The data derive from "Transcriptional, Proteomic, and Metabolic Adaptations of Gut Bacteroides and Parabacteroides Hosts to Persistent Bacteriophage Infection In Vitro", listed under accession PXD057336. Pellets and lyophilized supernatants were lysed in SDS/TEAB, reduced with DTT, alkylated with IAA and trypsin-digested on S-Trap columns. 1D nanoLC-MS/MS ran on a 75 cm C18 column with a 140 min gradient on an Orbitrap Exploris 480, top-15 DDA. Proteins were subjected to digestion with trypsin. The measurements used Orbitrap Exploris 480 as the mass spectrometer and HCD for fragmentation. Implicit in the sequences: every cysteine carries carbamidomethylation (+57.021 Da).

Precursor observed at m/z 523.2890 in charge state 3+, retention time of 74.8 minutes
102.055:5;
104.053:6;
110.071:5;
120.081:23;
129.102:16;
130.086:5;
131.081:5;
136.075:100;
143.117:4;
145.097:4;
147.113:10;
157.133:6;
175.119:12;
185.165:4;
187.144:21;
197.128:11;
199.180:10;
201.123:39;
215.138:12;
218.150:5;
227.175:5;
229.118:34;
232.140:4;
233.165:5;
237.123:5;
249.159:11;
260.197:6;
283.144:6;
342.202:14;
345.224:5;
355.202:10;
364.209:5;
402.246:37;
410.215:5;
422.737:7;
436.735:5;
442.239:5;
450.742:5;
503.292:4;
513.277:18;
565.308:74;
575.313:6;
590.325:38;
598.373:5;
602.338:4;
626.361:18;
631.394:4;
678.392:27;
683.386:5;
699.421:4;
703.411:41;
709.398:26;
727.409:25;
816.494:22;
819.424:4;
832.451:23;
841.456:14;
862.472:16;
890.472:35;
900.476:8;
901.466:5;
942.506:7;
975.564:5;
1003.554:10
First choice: RGEVALTYIYGIGR (prob. 99%)
Calculated monoisotopic mass: 1566.8518 Da | Mass error: -4.2 ppm | Explained intensity: 63% | Backbone bonds with an ion: 10 of 13 | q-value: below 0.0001 | Measured neutral mass: 1566.845 Da | Order taken from the database: R1-V4
Peak labels: 175.119 y1, 232.140 y2, 345.224 y3, 402.246 y4, 565.308 y5, 678.392 y6, 841.456 y7, 942.506 y8, 442.239 b4, 513.277 b5, 626.361 b6, 727.409 b7, 364.209 b7 2+, 890.472 b8, 1003.554 b9, 709.398 b7-H2O, 355.202 b7-H2O 2+, 436.735 b8-H2O 2+, 862.472 a8, 975.564 a9, 187.144 int LT-CO, 197.128 int LT-H2O, 201.123 int EV-CO, 215.138 int LT, 229.118 int EV, 102.055 immonium E, 136.075 immonium Y